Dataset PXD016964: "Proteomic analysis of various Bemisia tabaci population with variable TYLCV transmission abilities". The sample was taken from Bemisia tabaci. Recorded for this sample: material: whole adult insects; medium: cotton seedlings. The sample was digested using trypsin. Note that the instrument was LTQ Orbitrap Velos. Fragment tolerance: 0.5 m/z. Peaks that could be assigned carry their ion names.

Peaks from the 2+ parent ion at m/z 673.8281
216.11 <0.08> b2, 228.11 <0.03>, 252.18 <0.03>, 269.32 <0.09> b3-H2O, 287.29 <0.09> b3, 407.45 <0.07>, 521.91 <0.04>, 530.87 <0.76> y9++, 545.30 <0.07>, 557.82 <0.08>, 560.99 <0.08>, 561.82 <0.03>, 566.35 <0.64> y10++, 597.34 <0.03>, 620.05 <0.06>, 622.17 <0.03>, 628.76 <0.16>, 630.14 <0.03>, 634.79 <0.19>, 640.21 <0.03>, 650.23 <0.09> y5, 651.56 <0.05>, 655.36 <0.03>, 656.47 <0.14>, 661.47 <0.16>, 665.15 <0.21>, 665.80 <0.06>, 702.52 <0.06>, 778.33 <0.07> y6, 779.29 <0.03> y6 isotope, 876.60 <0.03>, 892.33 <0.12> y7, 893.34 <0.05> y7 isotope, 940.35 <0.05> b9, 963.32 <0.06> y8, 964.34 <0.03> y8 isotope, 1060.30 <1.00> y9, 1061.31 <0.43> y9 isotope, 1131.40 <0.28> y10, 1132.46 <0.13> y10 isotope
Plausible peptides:
- SKAPANQNETMR, probability 0.99
PTMs: none; Bonds covered: 7 of 11; From protein: Adenylyl cyclase-associated protein (BEMITA_LOCUS1796, A0A9P0A2S8); Position in protein: 52-63; Neutral mass: 1345.642 Da; Residues whose order the peaks leave open: S1-K2, N8-E9, T10-R12